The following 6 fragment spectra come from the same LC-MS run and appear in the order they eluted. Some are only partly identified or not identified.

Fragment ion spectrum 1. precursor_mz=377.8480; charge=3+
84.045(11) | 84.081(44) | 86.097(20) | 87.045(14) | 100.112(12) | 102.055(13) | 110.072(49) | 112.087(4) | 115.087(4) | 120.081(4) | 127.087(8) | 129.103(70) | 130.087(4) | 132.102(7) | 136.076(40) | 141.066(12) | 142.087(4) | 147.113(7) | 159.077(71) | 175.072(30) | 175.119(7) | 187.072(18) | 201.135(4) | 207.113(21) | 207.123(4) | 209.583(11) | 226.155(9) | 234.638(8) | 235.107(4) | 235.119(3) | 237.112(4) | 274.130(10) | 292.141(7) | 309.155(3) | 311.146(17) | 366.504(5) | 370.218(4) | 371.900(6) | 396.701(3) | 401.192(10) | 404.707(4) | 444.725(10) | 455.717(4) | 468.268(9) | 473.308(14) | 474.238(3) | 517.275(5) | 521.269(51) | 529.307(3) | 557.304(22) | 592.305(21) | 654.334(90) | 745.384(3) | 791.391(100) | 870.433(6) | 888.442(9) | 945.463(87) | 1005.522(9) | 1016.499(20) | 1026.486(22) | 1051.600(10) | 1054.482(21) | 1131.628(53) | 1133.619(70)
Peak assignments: none
Call: none found

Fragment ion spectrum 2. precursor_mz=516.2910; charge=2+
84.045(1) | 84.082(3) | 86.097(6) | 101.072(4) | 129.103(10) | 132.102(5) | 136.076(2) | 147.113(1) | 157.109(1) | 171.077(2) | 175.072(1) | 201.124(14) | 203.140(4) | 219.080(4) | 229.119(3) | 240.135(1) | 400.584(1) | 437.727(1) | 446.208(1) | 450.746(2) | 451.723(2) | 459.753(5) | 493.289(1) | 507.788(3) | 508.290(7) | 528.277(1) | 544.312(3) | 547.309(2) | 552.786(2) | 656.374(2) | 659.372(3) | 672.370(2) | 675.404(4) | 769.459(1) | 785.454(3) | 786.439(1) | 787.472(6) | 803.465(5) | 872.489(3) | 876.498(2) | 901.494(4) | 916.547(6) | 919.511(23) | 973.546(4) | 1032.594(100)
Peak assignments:
m/z 132.102: y1+ +L
m/z 203.140: y2+ +A
m/z 547.309: y5+ +KSE
m/z 675.404: y6+ +K
m/z 803.465: y7+ +Q
m/z 916.547: y8+ +L
m/z 229.119: b2+ +DL
m/z 450.746: b8++
m/z 785.454: y7-H2O+
m/z 786.439: y7-NH3+
m/z 201.124: a2+
m/z 84.045: imm E-H2O
m/z 84.082: imm K-NH3
m/z 86.097: imm L/I
m/z 101.072: imm Q
Call: DLQKKSEAL [0.98]

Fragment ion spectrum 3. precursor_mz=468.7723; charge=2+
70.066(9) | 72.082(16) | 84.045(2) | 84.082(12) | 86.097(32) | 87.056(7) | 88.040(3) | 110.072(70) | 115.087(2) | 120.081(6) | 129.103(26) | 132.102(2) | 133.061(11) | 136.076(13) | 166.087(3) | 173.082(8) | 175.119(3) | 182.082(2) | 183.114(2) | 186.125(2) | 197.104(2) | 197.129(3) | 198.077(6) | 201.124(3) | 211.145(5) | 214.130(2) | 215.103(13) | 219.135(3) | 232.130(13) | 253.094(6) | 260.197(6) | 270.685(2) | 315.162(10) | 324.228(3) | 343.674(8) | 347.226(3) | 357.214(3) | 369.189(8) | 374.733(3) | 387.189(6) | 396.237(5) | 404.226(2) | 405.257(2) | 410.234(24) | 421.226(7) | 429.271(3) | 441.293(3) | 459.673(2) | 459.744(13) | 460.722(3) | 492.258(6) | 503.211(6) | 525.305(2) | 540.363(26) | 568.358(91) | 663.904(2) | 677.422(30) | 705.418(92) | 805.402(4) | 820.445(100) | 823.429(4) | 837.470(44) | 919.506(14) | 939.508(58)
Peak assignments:
m/z 232.130: y2+ +NV
m/z 369.189: y3+ +H
m/z 214.130: b2+ +GR
m/z 568.358: b6+
m/z 705.418: b7+ +H
m/z 410.234: b8++ +N
m/z 215.103: y2-NH3+
m/z 197.104: b2-NH3+
m/z 540.363: a6+
m/z 677.422: a7+
m/z 72.082: imm V
m/z 86.097: imm L/I
m/z 87.056: imm N
m/z 110.072: imm H
Call: GRIAAVHNV [0.70]

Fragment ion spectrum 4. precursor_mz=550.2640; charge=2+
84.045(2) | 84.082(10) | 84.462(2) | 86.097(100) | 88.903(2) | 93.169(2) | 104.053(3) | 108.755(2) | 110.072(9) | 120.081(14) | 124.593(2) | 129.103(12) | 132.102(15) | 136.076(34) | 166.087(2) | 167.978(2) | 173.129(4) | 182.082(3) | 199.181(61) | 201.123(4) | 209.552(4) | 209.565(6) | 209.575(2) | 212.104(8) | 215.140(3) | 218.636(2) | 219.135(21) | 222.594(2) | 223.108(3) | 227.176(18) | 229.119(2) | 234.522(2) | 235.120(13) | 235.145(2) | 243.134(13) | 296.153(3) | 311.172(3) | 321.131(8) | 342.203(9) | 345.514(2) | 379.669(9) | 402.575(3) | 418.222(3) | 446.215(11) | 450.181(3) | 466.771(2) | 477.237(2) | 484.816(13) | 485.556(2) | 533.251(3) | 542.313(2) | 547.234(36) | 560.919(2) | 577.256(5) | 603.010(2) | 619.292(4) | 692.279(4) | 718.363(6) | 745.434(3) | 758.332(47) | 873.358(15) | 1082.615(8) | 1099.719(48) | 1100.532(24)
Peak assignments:
m/z 182.082: y1+ +Y
m/z 450.181: y3+ +HM
m/z 547.234: y4+ +P
m/z 758.332: y6+ +PN
m/z 379.669: y6++
m/z 873.358: y7+ +D
m/z 227.176: b2+ +LL
m/z 342.203: b3+ +D
m/z 199.181: a2+
m/z 201.123: int. LD-CO
m/z 212.104: int. PN
m/z 229.119: int. LD
m/z 235.120: int. PH
m/z 446.215: int. PNPH
m/z 577.256: int. PNPHM
m/z 86.097: imm L/I
m/z 104.053: imm M
m/z 110.072: imm H
m/z 136.076: imm Y
Call: LLDPNPHMY [0.75]

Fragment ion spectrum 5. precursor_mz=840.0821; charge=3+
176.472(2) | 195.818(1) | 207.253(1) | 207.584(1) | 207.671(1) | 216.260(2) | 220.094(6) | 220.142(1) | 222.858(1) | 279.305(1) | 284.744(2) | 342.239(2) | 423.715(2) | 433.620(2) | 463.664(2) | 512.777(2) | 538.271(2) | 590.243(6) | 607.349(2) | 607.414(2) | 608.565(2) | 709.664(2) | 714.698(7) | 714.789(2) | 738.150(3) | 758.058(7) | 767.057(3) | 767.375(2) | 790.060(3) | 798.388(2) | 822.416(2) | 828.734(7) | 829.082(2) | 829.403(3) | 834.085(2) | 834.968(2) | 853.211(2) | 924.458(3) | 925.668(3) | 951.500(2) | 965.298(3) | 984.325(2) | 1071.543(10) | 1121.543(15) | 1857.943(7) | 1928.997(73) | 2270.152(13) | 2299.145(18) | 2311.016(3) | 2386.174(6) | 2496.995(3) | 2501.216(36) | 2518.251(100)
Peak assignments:
m/z 220.094: y2+ +SN
m/z 590.243: y6+
m/z 924.458: b8+
m/z 1857.943: b16+
m/z 1928.997: b17+ +A
m/z 2299.145: b21+
m/z 2386.174: b22+ +S
m/z 834.085: precursor-H2O+++
Call: SSPRFSYVNSFTKRTVAPDSASN [0.60]

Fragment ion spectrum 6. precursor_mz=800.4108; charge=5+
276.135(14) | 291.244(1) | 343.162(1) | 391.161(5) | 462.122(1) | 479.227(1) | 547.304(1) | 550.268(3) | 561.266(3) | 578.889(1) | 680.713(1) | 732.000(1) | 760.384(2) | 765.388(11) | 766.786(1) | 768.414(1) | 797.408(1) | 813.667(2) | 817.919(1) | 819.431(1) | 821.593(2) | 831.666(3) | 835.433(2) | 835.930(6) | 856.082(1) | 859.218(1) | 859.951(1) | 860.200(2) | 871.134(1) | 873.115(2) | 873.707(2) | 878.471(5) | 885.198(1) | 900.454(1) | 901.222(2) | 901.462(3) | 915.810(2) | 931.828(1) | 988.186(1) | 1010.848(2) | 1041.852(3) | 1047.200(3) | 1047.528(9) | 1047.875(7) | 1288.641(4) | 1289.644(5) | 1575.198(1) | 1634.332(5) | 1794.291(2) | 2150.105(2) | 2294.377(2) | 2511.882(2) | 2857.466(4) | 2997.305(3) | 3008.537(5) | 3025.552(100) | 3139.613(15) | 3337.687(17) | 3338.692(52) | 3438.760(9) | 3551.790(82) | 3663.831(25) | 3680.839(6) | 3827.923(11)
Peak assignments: none
Call: unassigned

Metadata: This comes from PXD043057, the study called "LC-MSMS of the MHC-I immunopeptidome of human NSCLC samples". The sample was obtained from Homo sapiens. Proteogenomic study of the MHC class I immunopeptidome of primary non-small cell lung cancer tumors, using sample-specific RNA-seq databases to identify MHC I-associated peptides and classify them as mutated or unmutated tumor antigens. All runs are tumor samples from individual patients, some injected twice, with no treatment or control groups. The sample: material: lung tumor tissue; clinical group: non-small cell lung carcinoma; extract: MHC class I immunoprecipitation (W6/32), eluted peptides. There was no protease digestion in this experiment. Instrument for these spectra: orbitrap.